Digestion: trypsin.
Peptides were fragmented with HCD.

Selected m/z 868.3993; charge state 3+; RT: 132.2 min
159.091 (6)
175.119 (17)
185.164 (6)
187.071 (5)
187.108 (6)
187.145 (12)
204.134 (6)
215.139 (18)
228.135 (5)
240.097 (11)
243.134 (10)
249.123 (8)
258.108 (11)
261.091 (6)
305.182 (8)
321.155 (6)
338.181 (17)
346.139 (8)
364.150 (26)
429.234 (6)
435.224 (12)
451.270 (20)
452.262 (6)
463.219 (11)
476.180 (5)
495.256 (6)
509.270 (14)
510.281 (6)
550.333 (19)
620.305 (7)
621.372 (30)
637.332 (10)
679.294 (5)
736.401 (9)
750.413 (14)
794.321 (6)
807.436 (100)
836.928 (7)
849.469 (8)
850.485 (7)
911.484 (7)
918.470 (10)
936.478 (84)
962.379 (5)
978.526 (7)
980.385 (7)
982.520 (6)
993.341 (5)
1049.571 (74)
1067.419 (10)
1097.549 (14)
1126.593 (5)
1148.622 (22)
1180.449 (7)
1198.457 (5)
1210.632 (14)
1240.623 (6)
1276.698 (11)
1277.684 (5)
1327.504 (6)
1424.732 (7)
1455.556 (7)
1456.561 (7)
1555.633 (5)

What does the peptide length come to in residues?
Residue count: 23.

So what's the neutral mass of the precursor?
Evaluating 3 × (m/z − 1.00728) gives 2602.176 Da.

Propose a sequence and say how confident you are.
#1 FTDVSEDGESMEQVIEGEAVLYR: 99%

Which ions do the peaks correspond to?
  175.119 y1
  338.181 y2
  451.270 y3
  550.333 y4
  621.372 y5
  750.413 y6
  807.436 y7
  936.478 y8
  1049.571 y9
  1148.622 y10
  1276.698 y11
  249.123 b2
  364.150 b3
  463.219 b4
  679.294 b6
  794.321 b7
  980.385 b9
  1067.419 b10
  1198.457 b11
  1327.504 b12
  1455.556 b13
  321.155 y2-NH3
  918.470 y8-H2O
  346.139 b3-H2O
  962.379 b9-H2O
  1180.449 b11-H2O
  435.224 a4
  187.071 int GE
  187.108 int VS
  215.139 int IE-CO
  228.135 int QV
  240.097 int EQ-H2O
  243.134 int IE
  258.108 int EQ
  261.091 int ME
  476.180 int SMEQ
  1456.561 b13 M+1

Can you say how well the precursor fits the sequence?
Theory gives m/z 868.3988; the error is then +0.6 ppm.

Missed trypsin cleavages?
Count: 0.

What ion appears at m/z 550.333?
Identity of m/z 550.333: y4 - the last 4 residues (VLYR), charge 1+.

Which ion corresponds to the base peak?
The annotation at m/z 807.436 is y7, which stands for the last 7 residues (GEAVLYR), charge 1+.